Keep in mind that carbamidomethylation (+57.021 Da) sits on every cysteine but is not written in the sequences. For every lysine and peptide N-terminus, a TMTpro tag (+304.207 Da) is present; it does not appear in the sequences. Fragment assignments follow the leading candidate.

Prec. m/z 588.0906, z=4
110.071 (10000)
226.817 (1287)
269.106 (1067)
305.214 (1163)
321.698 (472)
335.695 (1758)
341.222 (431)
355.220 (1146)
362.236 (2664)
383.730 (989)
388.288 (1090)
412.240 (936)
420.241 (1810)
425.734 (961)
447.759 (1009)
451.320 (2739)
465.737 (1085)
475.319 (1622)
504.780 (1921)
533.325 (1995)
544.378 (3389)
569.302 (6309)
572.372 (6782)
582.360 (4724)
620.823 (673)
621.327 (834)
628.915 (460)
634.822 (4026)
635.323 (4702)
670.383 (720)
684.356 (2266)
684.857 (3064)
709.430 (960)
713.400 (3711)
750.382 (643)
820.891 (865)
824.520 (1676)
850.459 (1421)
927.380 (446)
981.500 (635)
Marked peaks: 824.52 is y4, 628.92 is y5^2, 420.24 is b1, 533.33 is b2, 670.38 is b3, 335.70 is b3^2, 465.74 is b5^2, 110.07 is immonium H, 305.21 is cleaved tag
ID: DLHMEYKPYKI (99%)
Matched intensity: 24%; Organism: Bdellovibrio bacteriovorus; Precursor neutral mass: 2348.333 Da

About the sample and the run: organism=Bdellovibrio bacteriovorus HD100. Sample details: strain: HD100 and K-12 MG1655; material: cell pellet; genotype: wild type; medium: Ca/HEPES buffer. Digestion of the proteins employed trypsin. Note that the instrument was Orbitrap Fusion Lumos.